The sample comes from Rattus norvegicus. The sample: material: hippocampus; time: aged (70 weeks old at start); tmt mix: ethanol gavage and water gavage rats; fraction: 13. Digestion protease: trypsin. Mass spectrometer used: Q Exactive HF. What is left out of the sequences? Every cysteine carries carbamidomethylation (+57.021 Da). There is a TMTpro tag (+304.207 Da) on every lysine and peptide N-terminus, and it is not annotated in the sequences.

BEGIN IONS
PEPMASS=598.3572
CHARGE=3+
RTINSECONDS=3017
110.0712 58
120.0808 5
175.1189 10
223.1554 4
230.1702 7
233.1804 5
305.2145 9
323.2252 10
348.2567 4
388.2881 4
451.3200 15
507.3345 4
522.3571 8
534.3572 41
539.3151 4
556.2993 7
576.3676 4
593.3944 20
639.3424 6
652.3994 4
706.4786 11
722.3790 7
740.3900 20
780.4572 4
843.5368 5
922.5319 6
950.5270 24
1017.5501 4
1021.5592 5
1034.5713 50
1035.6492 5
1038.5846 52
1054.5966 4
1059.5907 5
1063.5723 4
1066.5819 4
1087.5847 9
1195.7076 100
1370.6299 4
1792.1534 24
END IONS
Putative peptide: NGYTPLHIAAK
Conf.: 0.99
PTMs: only the fixed ones; Calculated mass: 1792.0492 Da; Mass error: +0.3 ppm; Share of listed intensity explained: 36%; Cleavages seen: 7 of 10; Measured neutral mass: 1792.050 Da; Order not shown by the fragments: N1-Y3, P5-L6
Assignments:
| m/z | ion |
|---|---|
| 451.3200 | y1 |
| 522.3571 | y2 |
| 593.3944 | y3 |
| 706.4786 | y4 |
| 843.5368 | y5 |
| 639.3424 | b3 |
| 740.3900 | b4 |
| 950.5270 | b6 |
| 1087.5847 | b7 |
| 576.3676 | y3-NH3 |
| 722.3790 | b4-H2O |
| 922.5319 | a6 |
| 1059.5907 | a7 |
| 110.0712 | imm(H) |
| 305.2145 | tag ion |